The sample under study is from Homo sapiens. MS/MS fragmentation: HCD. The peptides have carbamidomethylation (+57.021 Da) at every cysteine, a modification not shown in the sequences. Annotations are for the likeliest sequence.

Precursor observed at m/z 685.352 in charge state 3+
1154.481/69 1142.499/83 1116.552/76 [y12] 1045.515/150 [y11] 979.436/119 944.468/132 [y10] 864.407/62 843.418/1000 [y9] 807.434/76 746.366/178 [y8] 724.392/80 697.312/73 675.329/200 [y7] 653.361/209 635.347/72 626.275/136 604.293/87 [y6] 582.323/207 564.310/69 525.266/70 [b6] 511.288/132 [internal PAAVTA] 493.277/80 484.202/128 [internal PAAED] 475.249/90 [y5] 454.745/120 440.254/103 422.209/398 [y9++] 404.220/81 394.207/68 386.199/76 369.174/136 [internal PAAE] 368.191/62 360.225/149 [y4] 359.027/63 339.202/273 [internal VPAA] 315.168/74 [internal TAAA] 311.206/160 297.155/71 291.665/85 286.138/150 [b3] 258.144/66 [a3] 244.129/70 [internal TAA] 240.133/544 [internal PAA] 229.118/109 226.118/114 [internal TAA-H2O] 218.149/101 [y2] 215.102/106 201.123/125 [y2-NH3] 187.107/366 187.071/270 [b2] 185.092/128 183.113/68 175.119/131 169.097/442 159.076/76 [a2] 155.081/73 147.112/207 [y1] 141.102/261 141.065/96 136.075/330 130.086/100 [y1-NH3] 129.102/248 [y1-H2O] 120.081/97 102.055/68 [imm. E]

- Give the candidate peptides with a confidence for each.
  * ADVPAAVTAAAATTPAAEDAAAK, probability 0.99

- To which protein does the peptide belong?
  Neuromodulin (GAP43, P17677), residues 168 to 190.

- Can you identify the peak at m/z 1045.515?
  m/z 1045.515 corresponds to y11, i.e. the last 11 residues (TTPAAEDAAAK), charge 1+.

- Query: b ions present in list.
  b2, b3 and b6.